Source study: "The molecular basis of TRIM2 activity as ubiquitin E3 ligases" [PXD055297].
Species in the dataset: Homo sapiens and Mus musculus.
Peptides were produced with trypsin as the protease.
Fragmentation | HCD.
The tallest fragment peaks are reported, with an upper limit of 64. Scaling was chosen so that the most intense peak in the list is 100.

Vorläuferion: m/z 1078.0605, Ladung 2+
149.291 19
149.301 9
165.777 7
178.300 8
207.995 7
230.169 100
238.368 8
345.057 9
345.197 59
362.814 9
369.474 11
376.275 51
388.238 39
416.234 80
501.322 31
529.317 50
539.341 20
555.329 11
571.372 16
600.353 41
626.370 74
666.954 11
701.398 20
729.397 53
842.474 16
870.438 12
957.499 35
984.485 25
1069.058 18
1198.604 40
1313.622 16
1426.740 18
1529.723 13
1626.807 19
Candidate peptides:
1. (+229.16)-DAIAELDTLNEDSYK(+229.16), probability 99%
PTMs: a TMT 6/10/11-plex tag on the N-terminus and a TMT 6/10/11-plex tag on K15; Molecular formula: C88[13C]8H153N19[15N]2O34; Theoretical neutral mass: 2154.1098 Da; Precursor error: -1.6 ppm; Share of listed intensity explained: 85%; Bond coverage: 12 of 14; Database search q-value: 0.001; Termini: one end was not made by the enzyme
Annotated peaks: {"tag ion": 230.17, "b1": 345.20, "y1": 376.28, "a2": 388.24, "b2": 416.23, "a3": 501.32, "b3": 529.32, "y2": 539.34, "b4": 600.35, "y3": 626.37, "a5": 701.40, "b5": 729.40, "b6": 842.47, "y5": 870.44, "b7": 957.50, "y6": 984.49, "precursor-18^2+": 1069.06, "y8": 1198.60, "y9": 1313.62, "y10": 1426.74, "y12": 1626.81}